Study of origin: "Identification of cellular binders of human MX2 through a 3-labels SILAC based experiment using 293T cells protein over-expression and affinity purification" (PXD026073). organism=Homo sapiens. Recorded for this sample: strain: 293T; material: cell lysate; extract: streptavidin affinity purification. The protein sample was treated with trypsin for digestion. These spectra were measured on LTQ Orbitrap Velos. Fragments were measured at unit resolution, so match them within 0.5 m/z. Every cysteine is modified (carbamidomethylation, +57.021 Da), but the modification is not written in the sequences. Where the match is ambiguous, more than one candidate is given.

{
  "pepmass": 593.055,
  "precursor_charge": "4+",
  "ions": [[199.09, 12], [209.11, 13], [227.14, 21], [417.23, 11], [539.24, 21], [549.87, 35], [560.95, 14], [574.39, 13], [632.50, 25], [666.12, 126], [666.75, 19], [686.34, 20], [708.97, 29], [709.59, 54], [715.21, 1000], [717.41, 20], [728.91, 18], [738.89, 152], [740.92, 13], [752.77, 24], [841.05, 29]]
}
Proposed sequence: (ac)-LAFTDVSIKNFEEFFNLHR
Confidence: medium
Neutral mass: 2368.191 Da
Labelled peaks: 227.14 b(2), 539.24 y(4), 632.50 y(15)+++, 666.12 y(16)+++, 686.34 y(5), 715.21 y(17)+++, 738.89 y(18)+++, 841.05 y(13)++